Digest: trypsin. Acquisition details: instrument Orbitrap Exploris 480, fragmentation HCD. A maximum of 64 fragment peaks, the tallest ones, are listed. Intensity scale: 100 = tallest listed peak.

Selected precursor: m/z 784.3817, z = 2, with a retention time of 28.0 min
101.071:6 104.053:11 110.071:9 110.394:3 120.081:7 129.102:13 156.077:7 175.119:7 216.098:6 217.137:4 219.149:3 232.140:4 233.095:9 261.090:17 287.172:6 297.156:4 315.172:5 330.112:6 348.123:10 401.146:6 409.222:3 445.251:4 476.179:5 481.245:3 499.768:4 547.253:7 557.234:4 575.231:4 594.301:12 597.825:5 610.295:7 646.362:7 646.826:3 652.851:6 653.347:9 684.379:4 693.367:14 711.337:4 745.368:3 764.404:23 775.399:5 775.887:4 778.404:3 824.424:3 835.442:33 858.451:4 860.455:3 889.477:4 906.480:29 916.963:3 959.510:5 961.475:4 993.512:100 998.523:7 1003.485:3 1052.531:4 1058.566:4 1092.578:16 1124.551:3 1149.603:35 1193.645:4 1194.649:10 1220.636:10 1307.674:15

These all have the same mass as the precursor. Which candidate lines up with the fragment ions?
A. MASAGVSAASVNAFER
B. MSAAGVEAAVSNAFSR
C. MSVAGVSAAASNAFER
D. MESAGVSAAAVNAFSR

Chosen: D (MESAGVSAAAVNAFSR). Matches among the b and y ions: 1 for A, 3 for B, 1 for C and 15 for D.

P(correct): 0.99
Marked peaks: 993.51 = y10, 1149.60 = y12, 835.44 = y8, 906.48 = y9, 764.40 = y7, 261.09 = b2, 1092.58 = y11, 1307.67 = y14, 693.37 = y6, 594.30 = y5, 104.05 = imm M, 348.12 = b3, 1220.64 = y13, 233.10 = a2, 120.08 = imm F, 175.12 = y1, 216.10 = int. SAG, 401.15 = b4-H2O, 330.11 = b3-H2O, 476.18 = b5, 557.23 = b6-H2O, 409.22 = y3
Likely also present: MSILYHLTPQTQH (2+), giving 156.08 = y1, 445.25 = b4, 610.30 = y5, 745.37 = b6, 824.42 = y7, 858.45 = b7, 1124.55 = y9